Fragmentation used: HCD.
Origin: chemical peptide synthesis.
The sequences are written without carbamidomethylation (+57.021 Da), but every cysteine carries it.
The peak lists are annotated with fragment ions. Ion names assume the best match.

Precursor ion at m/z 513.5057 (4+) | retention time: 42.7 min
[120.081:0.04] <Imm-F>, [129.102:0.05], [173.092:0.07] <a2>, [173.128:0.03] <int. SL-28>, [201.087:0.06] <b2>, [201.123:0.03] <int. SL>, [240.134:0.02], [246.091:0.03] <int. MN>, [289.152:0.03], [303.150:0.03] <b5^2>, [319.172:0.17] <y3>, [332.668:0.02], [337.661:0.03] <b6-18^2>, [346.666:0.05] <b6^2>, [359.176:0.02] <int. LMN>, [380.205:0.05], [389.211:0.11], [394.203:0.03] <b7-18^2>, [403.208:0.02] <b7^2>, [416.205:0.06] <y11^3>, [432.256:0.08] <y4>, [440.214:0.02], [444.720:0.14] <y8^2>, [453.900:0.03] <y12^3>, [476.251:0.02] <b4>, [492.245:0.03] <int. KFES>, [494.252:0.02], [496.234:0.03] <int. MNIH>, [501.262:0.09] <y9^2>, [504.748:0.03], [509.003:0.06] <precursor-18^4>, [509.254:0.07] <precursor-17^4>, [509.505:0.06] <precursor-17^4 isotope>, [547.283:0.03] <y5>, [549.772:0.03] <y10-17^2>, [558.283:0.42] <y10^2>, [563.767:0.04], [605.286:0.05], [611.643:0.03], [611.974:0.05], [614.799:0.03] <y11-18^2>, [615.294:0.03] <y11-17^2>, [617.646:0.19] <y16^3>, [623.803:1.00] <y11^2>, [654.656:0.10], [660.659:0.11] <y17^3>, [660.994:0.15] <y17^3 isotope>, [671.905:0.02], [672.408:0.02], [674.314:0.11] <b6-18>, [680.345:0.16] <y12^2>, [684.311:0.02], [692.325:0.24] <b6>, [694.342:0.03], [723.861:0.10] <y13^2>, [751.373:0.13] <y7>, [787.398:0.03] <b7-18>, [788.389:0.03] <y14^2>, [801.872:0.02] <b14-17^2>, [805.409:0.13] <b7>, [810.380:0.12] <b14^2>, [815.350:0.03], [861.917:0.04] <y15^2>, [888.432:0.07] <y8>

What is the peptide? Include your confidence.
AEKFESLMNIHGFDLGSR - 99%